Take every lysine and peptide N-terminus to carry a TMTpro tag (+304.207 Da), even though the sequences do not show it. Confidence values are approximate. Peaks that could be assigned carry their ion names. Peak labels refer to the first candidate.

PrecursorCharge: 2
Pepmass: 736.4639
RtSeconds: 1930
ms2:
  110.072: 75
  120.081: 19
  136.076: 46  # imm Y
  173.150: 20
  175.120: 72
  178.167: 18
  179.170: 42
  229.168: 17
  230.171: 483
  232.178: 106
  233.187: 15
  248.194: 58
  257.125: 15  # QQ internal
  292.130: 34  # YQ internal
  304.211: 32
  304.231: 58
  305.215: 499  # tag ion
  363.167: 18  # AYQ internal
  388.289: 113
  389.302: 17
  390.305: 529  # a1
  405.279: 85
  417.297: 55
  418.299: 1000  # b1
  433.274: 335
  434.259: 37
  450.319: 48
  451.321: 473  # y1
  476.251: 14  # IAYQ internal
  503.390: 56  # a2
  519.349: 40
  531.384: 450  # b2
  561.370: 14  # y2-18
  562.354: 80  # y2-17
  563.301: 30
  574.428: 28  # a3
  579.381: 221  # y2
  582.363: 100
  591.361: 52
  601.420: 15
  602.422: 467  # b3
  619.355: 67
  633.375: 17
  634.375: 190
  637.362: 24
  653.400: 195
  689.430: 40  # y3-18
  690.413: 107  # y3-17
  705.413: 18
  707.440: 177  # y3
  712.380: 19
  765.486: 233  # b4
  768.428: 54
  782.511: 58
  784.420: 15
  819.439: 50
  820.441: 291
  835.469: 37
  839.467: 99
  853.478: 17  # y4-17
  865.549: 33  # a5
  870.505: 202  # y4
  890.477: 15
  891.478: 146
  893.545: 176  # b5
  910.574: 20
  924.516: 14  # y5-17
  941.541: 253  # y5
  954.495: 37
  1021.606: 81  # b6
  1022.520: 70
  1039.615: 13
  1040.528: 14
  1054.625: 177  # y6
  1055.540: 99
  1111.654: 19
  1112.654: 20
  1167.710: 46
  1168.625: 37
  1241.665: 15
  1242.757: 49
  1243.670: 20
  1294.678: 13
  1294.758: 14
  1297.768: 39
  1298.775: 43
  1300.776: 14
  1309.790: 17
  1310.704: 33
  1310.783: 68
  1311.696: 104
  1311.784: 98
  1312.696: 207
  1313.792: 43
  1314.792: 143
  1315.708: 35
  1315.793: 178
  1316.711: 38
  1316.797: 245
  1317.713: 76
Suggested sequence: IIAYQQK (prob. 99%)
Theoretical neutral mass: 1470.9055 Da
Error: +5.2 ppm
Bond coverage: 6 of 6
Order not shown by the fragments: none
Another precursor seems to contribute: LTDADAMK/2 at m/z 736.92, with b2 519.35, y2 582.36, b3 634.38, y3 653.40, b4 705.41, y4 768.43, b5 820.44, y5 839.47, b6 891.48, y6 954.50, b7 1022.52, y7 1055.54

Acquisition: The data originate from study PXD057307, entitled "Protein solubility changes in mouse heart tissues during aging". Origin (species): Mus musculus. The sample: material: heart tissue; fraction: 31. enzyme=trypsin. MS/MS on Q Exactive HF, fragmentation by HCD.